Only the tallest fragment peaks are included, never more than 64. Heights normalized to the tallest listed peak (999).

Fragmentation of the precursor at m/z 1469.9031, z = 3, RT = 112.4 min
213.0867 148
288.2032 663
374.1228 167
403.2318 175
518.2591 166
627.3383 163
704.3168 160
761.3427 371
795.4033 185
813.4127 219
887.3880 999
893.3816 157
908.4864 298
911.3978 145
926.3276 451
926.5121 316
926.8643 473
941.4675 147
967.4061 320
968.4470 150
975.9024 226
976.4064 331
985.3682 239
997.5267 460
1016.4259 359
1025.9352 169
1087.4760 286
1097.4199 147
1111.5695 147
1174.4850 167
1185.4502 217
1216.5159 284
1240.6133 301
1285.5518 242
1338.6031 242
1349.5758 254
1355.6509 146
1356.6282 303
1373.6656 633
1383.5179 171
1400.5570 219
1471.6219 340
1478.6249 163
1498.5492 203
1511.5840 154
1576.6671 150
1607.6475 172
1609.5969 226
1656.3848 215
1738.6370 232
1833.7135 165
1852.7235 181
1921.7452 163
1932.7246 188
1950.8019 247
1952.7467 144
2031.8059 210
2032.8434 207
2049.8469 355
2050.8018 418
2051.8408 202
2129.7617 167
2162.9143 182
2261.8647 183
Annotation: 288.20 is y2+, 403.23 is y3+, 518.26 is y4+, 704.32 is y6+, 761.34 is y7+, 985.37 is y9+, 1185.45 is y11+, 1349.58 is b12+, 1478.62 is b13+, 1607.65 is b14+, 1950.80 is b17+, 975.90 is b17++, 2049.85 is b18+, 2162.91 is b19+, 887.39 is y9-H3PO4+, 1016.43 is y10-H3PO4+, 1383.52 is y13-H3PO4+, 1498.55 is y14-H3PO4+, 1921.75 is y33-NH3++, 213.09 is b2-CH4SO+, 1087.48 is b10-H2O+, 1216.52 is b11-H2O+, 1833.71 is b16-H2O+, 2031.81 is b18-H2O+, 2032.84 is b18-NH3+, 374.12 is internal-EDE, 976.41 is b17++ isotope
Ranked matches:
* EM(ox)GSQEGTRLEDEEEDVVIEDFEEDS(ph)EAEGS(ph)GGEDDIR 0.90
PTMs: oxidation on M2, phosphorylation on S26 and phosphorylation on S31; Formula: C169H261N45O87P2S; Precursor error: +6.7 ppm; Explained intensity: 45%; Cleavages seen: 13 of 37; Species: Homo sapiens; Neutral mass: 4406.687 Da

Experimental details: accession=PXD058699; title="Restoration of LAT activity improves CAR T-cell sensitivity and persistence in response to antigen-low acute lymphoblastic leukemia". The sample originates from Homo sapiens. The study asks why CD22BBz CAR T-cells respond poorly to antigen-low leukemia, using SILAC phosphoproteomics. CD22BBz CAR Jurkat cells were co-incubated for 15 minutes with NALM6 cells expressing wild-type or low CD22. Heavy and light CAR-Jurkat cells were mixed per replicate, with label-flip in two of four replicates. Recorded for this sample: strain: Jurkat (CD22BBz CAR clone) co-incubated with NALM6; material: cells; time: 15 min co-incubation; extract: phosphopeptides (TiO2 and Fe-NTA enrichment); fraction: high pH fraction 6. The protease used was trypsin. The instrument in this experiment was Q Exactive HF-X; ions were fragmented by HCD.